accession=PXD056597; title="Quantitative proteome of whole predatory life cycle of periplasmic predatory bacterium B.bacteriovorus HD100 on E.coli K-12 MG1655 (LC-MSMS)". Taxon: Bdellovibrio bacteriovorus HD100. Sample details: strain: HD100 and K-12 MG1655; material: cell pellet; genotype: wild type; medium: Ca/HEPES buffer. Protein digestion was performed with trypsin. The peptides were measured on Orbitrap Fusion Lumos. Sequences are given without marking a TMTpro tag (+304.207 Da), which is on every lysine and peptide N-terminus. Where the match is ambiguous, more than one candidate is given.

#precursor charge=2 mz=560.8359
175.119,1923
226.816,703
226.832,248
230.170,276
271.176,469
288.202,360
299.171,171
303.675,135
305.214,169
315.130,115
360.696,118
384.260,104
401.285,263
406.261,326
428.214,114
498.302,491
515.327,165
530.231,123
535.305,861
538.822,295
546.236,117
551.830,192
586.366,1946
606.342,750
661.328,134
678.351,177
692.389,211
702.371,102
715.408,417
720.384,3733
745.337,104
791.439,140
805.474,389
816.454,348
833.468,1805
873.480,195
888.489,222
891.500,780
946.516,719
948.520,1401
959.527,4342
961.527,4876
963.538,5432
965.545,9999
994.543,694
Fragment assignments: y(1) (175.119), y(2) (288.202), y(3) (401.285), y(4) (515.327), y(5) (586.366), y(6) (715.408), b(1) (406.261), b(2) (535.305), b(3) (606.342), b(4) (720.384), b(5) (833.468), y(2)-NH3 (271.176), y(3)-NH3 (384.260), y(4)-NH3 (498.302), b(4)-H2O (702.371), a(4) (692.389), a(5) (805.474), precursor-H2O^2 (551.830), internal ANI (299.171), internal EAN (315.130), internal EANI (428.214), whole tag (305.214)
Ranking:
1. TEANIIR, good
PTMs: only the fixed ones
Monoisotopic mass: 1119.6573 Da
Bonds covered: 6 of 6
Measured neutral mass: 1119.657 Da